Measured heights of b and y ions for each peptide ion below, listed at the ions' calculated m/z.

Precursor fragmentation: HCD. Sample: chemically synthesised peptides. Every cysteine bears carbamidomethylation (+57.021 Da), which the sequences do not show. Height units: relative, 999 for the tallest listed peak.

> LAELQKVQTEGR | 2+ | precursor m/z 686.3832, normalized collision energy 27
185.128	500	b2
232.140	250	y2
314.171	749	b3
529.801	749	y9²⁺
590.289	500	y5
594.323	749	y10²⁺
629.841	500	y11²⁺
689.358	999	y6
782.477	250	b7
817.453	749	y7
945.511	749	y8
1058.595	250	y9

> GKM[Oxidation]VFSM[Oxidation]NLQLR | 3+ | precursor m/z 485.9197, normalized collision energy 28
175.119	200	y1
186.124	110	b2
265.176	30	y4²⁺
288.203	310	y2
333.159	40	b3
333.668	30	b6²⁺
395.716	40	y6²⁺
407.185	20	b7²⁺
416.262	999	y3
432.228	220	b4
439.232	100	y7²⁺
464.207	50	b8²⁺
512.766	50	y8²⁺
520.749	60	b9²⁺
529.346	330	y4
579.296	200	b5
643.389	609	y5
666.328	110	b6
790.424	60	y6
813.363	30	b7
877.456	50	y7
927.406	110	b8

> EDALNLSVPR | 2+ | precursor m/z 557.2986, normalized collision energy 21
175.119	40	y1
245.077	150	b2
272.172	989	y2
316.114	330	b3
343.203	30	y6²⁺
371.240	350	y3
399.745	60	y7²⁺
429.198	160	b4
435.264	60	y8²⁺
458.272	999	y4
543.241	110	b5
571.356	579	y5
656.325	130	b6
685.399	989	y6
743.357	50	b7
798.483	210	y7
842.425	60	b8
869.520	170	y8
984.547	20	y9

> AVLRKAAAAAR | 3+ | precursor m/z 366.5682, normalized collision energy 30
171.113	60	b2
175.119	100	y1
246.156	30	y2
317.193	130	y3
320.219	70	b6²⁺
355.737	20	b7²⁺
388.230	200	y4
407.754	80	y8²⁺
459.267	160	y5
464.296	999	y9²⁺
513.830	300	y10²⁺
530.305	80	y6
568.393	60	b5
639.430	30	b6
658.399	60	y7

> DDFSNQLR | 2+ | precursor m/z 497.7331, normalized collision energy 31
175.119	180	y1
231.061	260	b2
288.203	130	y2
378.130	60	b3
382.706	110	y6²⁺
416.262	100	y3
465.162	20	b4
530.305	410	y4
617.337	999	y5
764.405	380	y6
879.432	10	y7

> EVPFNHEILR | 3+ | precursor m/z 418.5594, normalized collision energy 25
175.119	50	y1
229.118	50	b2
288.203	30	y2
334.198	30	y5²⁺
391.219	80	y6²⁺
401.287	60	y3
464.754	190	y7²⁺
513.280	999	y8²⁺
530.330	60	y4
667.389	50	y5
781.432	90	y6
928.500	40	y7

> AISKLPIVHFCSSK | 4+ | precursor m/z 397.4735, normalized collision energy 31
147.113	200	y1
185.128	170	b2
234.145	100	y2
272.160	10	b3
314.642	20	y5²⁺
321.177	110	y3
358.852	40	y9³⁺
383.171	330	y6²⁺
400.255	20	b4
432.705	230	y7²⁺
468.255	140	y12³⁺
481.208	220	y4
489.247	80	y8²⁺
513.340	80	b5
537.774	999	y9²⁺
594.316	310	y10²⁺
628.276	450	y5
701.879	20	y12²⁺
765.335	490	y6
864.403	410	y7
977.487	130	y8
1074.540	150	y9